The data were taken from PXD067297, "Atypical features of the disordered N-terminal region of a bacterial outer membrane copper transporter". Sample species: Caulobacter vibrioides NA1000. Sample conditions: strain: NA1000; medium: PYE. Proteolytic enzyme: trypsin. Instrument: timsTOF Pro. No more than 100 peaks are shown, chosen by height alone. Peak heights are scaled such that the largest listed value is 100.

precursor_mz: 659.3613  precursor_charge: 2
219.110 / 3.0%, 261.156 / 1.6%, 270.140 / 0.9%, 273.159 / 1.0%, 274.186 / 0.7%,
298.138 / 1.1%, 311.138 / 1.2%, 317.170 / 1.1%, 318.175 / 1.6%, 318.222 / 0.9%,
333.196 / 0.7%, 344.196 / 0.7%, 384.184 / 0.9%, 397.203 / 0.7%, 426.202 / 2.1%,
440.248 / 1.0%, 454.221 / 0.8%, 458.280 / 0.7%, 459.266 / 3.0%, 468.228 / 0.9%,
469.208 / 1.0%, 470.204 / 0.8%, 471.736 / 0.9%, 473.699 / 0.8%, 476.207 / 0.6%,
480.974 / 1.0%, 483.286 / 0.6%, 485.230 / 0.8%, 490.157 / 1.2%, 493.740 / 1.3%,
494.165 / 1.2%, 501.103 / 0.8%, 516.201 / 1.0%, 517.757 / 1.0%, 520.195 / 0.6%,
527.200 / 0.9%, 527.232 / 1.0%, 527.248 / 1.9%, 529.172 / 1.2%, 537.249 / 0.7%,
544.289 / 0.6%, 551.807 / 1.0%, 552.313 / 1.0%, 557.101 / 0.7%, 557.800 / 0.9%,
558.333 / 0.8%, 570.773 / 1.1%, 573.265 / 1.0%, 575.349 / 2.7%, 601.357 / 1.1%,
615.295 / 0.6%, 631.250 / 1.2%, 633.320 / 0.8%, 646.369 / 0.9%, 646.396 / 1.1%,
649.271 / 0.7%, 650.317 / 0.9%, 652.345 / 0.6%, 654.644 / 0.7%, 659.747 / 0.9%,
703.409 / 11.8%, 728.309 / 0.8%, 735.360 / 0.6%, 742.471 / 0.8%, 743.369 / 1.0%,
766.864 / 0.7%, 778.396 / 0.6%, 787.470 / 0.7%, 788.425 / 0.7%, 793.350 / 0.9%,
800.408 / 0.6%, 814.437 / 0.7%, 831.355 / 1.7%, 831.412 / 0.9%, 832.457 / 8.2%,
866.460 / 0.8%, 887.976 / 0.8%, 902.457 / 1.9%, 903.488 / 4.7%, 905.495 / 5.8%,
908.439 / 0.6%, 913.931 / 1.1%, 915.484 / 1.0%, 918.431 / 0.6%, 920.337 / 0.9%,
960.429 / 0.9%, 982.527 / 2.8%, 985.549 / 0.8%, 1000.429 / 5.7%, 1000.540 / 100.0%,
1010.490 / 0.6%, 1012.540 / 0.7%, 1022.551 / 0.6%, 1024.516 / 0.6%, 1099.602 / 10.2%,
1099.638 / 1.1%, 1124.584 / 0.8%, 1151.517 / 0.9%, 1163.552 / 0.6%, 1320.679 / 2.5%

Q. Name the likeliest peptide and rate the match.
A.
1) FAVPAEGATISVR | secure

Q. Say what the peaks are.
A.
- y2 +VR, 274.186
- y5 +TIS, 575.349
- y6 +A, 646.396
- y7 +G, 703.409
- y8 +E, 832.457
- y9 +A, 903.488
- y10 +P, 1000.540
- y11 +V, 1099.602
- b2 +FA, 219.110
- b3 +V, 318.175
- b8, 743.369
- y3-17, 344.196
- y5-17, 558.333
- y8-18, 814.437
- y10-18, 982.527
- int(PAE), 298.138
- int(PAEGAT), 527.248

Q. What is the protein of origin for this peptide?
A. DUF2141 domain-containing protein (CCNA_02423, A0A0H3CC23), residues 131 to 143.

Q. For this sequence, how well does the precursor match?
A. Calc. m/z 659.3617, error -0.6 ppm.